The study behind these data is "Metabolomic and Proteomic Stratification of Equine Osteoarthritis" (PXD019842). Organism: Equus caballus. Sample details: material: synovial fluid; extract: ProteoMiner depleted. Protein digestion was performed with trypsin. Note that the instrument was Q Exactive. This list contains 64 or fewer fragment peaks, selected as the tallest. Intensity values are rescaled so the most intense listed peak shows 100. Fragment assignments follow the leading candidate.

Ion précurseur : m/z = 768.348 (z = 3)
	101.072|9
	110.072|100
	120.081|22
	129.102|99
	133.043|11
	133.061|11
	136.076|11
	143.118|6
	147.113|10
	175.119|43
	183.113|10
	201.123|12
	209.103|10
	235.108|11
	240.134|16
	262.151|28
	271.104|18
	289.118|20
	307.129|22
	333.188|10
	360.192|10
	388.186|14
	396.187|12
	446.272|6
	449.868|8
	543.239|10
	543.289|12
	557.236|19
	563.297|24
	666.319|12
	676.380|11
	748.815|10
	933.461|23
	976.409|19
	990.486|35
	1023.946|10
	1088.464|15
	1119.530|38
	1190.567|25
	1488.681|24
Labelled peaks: 175.119 [y1 +R], 262.151 [y2 +S], 563.297 [y5 +GMI], 676.380 [y6 +L], 933.461 [y8 +PC[Carbamidomethyl]], 990.486 [y9 +G], 1119.530 [y10 +E], 1190.567 [y11 +A], 976.409 [b8], 557.236 [b9++ +H], 240.134 [b2-H2O], 183.113 [internal IS-H2O], 201.123 [internal IS], 209.103 [internal HA], 101.072 [Q immonium], 110.072 [H immonium], 133.043 [C(cam) immonium]
Leading candidate: KEDSC[Carbamidomethyl]QLDHAEGPC[Carbamidomethyl]LGMISR [0.90]
Mods: carbamidomethylation on C5 and carbamidomethylation on C14
Chemical formula: C92H151N29O34S3
Theoretical neutral mass: 2302.0140 Da
Matched intensity: 53%
Bonds covered: 9 of 19
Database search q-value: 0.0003
From protein: Protein AMBP (AMBP, A0A5F5PEG5)
Location: 227-246
Species: Equus caballus
Precursor neutral mass: 2302.022 Da
Residues whose order the peaks leave open: K1-D8, P13-C14, G16-I18